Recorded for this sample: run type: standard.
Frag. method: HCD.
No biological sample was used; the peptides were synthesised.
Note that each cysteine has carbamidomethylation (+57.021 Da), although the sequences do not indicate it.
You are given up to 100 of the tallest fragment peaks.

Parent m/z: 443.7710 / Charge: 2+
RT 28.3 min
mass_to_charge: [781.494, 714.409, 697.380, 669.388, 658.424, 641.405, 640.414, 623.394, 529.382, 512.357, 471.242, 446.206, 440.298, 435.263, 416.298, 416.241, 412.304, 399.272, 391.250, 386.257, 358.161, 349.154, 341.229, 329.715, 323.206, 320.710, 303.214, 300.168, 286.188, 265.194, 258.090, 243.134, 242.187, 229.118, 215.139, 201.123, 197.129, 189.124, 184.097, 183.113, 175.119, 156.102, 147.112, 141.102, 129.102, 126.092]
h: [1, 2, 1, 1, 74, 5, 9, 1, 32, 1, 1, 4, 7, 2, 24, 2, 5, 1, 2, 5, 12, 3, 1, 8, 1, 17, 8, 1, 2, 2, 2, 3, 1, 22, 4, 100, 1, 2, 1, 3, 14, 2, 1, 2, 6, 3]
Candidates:
* DIEIIKR, 99%
PTMs: none
Molecular formula: C39H71N11O12
Monoisotopic mass: 885.5284 Da
Error: -1.0 ppm
Precursor neutral mass: 885.527 Da
Order not shown by the fragments: none
Labelled peaks: y1 (175.12), a2 (201.12), internal IE-CO (215.14), b2 (229.12), internal IK (242.19), internal IE (243.13), y4(2+) (265.19), y2-NH3 (286.19), y2 (303.21), y5-H2O(2+) (320.71), y5(2+) (329.72), b3 (358.16), y6(2+) (386.26), y3-NH3 (399.27), y3 (416.30), precursor-NH3(2+) (435.26), b4 (471.24), y4-NH3 (512.36), y4 (529.38), y5-H2O (640.41), y5 (658.42)